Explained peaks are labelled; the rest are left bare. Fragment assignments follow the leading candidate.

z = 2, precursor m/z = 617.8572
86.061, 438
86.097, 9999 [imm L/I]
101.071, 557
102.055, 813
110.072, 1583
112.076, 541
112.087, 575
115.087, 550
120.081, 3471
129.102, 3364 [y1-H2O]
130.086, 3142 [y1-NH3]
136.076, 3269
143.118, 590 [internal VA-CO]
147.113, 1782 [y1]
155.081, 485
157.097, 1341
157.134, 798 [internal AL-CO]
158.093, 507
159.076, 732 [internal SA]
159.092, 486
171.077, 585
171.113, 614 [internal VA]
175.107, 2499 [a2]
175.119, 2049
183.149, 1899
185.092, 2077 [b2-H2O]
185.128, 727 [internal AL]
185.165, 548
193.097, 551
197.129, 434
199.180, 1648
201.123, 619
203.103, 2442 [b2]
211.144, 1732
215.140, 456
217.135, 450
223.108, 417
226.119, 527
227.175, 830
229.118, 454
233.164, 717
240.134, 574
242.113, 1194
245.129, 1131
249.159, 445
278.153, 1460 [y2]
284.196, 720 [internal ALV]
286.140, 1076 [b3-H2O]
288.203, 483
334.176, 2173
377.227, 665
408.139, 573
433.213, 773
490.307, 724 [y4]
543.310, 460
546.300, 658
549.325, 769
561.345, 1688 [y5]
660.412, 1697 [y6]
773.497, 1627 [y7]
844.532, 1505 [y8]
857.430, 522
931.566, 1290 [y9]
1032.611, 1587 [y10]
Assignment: TTTSALVALVMK, confident
Modified residues: none
Chemical formula: C54H99N13O17S
Monoisotopic mass: 1233.7003 Da
Precursor error: -0.3 ppm
Share of listed intensity explained: 52%
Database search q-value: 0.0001
Neutral mass: 1233.700 Da

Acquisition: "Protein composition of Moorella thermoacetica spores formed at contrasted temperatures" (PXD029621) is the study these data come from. The origin of the sample is Moorella thermoacetica ATCC 39073. Sample conditions: strain: ATCC 39073; material: spores; treatment: sporulation at 55 °C; medium: meat liver agar; extract: total spore protein extract. For digestion, trypsin was used. Spectra were recorded on Exactive Plus using HCD fragmentation.